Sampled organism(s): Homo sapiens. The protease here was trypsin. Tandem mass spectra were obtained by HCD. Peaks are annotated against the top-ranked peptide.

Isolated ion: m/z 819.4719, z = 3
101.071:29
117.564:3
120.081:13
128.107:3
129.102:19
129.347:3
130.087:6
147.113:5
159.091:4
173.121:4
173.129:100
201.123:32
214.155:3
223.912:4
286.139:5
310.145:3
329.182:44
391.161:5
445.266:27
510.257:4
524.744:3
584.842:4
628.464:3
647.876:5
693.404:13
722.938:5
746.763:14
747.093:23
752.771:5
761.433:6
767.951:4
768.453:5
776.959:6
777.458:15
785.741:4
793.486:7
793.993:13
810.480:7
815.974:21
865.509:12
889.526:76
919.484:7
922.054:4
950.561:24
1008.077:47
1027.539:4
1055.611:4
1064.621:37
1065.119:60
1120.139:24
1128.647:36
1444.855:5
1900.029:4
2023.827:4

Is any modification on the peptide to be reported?
No, nothing to report.

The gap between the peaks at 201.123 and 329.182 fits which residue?
They sit 128.059 apart, and that matches glutamine (Q) (residue mass 128.059).

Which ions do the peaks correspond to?
147.11	y1
693.40	y6
889.53	y8
445.27	y8 2+
1444.86	y14
722.94	y14 2+
815.97	y15 2+
865.51	y16 2+
922.05	y17 2+
950.56	y18 2+
1008.08	y19 2+
1064.62	y20 2+
1128.65	y21 2+
752.77	y21 3+
201.12	b2
329.18	b3
129.10	y1-H2O
130.09	y1-NH3
1055.61	y20-H2O 2+
1120.14	y21-NH3 2+
173.13	a2
286.14	internal LDG
101.07	immonium Q
159.09	immonium W
1065.12	y20 2+ M+1

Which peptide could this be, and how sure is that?
SIQLDGLVWGASKLVPVGYGIRK (prob. 99%)